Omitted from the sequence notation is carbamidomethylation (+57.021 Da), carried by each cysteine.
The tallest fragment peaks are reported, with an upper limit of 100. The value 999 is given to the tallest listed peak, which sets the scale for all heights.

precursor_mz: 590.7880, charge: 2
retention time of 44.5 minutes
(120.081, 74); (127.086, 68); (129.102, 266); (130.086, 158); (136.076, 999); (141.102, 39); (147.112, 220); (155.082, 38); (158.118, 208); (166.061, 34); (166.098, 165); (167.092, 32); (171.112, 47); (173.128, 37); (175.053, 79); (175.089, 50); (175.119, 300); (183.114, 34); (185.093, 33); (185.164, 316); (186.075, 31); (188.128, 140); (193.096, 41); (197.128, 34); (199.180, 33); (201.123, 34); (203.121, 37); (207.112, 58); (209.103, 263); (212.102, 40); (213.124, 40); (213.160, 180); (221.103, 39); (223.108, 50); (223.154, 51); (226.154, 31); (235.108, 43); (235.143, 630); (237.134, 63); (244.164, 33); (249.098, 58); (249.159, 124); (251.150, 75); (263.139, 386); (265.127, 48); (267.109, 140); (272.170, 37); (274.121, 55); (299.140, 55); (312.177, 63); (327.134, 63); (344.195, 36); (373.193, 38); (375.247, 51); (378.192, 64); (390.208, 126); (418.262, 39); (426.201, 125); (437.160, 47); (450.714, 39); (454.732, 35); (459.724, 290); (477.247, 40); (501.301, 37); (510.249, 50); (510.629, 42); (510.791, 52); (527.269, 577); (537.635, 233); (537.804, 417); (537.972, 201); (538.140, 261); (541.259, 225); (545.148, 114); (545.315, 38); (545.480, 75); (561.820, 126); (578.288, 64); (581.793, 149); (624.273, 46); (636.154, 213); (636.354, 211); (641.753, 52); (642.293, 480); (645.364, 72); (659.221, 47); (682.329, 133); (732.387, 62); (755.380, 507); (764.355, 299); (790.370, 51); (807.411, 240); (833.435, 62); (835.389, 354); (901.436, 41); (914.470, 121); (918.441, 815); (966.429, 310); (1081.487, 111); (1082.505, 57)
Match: VYYIDHTNR, 99%
Molecular formula: C53H77N15O16; Monoisotopic mass: 1179.5673 Da; Matched intensity: 41%; Source protein: Protein KIBRA (WWC1, Q8IX03); Residues: 22-30; Taxon: Homo sapiens; Neutral mass: 1179.561 Da
Ions assigned: [(136.076, "Imm-Y"), (175.119, "y1"), (235.143, "a2"), (263.139, "b2"), (299.140, "int YY-CO"), (327.134, "int YY"), (378.192, "y6++"), (390.208, "y3"), (426.201, "b3"), (450.714, "y7-H2O++"), (459.724, "y7++"), (527.269, "y4"), (541.259, "y8++"), (581.793, "p-H2O++"), (642.293, "y5"), (755.380, "y6"), (918.441, "y7")]

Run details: The biological material was derived from Homo sapiens. Sample conditions: run type: fraction series; strain: HEK293; material: cells; dose: 250 µg peptide; fraction: 06. The protease used was trypsin. MS2 fragmentation method: HCD.